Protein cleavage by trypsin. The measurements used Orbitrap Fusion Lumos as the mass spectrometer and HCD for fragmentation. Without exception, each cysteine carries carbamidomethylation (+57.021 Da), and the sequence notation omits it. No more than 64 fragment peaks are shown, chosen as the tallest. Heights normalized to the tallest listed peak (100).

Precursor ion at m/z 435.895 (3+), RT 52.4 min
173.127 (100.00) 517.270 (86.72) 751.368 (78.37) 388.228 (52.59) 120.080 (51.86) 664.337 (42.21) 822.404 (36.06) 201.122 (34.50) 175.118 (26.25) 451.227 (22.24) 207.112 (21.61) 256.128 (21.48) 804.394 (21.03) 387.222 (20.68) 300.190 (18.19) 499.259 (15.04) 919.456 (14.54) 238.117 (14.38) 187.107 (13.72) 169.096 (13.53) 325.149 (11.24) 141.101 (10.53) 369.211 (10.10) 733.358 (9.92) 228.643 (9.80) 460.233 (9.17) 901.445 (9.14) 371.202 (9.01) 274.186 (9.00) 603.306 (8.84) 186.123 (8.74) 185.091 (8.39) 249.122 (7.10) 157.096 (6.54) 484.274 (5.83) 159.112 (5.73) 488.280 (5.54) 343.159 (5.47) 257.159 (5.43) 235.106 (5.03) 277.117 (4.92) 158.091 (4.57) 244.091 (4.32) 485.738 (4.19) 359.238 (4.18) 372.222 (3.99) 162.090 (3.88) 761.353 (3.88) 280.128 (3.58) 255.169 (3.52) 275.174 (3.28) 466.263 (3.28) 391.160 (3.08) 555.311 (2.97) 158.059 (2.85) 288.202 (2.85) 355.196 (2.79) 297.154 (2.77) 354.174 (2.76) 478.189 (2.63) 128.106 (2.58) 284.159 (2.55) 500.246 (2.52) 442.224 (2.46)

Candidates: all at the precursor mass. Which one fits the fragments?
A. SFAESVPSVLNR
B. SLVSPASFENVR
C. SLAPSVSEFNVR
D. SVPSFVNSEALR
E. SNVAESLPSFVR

Answer: B
Count the b and y ions that match: 2 for A, 14 for B, 8 for C, 6 for D and 2 for E.

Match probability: 99%
Peak annotations: {"120.08": "imm. F", "141.10": "int PA-CO", "157.10": "int SP-CO", "158.09": "y1-NH3", "159.11": "int VS-CO", "169.10": "int PA", "173.13": "a2", "175.12": "y1", "185.09": "int SP", "187.11": "int VS", "201.12": "b2", "207.11": "int SF-CO", "235.11": "int SF", "238.12": "int SPA-H2O", "244.09": "int EN", "249.12": "int FE-CO", "256.13": "int SPA", "257.16": "y2-NH3", "274.19": "y2", "277.12": "int FE", "284.16": "int VSP", "300.19": "b3", "325.15": "int ENV-H2O", "343.16": "int ENV", "355.20": "int VSPA", "369.21": "b4-H2O", "371.20": "y3-NH3", "387.22": "b4", "388.23": "y3", "391.16": "int FEN", "451.23": "y8-H2O(2+)", "460.23": "y8(2+)", "466.26": "b5-H2O", "478.19": "int SFEN", "484.27": "b5", "499.26": "y4-H2O", "500.25": "y4-NH3", "517.27": "y4", "555.31": "b6", "664.34": "y5", "733.36": "y6-H2O", "751.37": "y6", "804.39": "y7-H2O", "822.40": "y7", "901.45": "y8-H2O", "919.46": "y8"}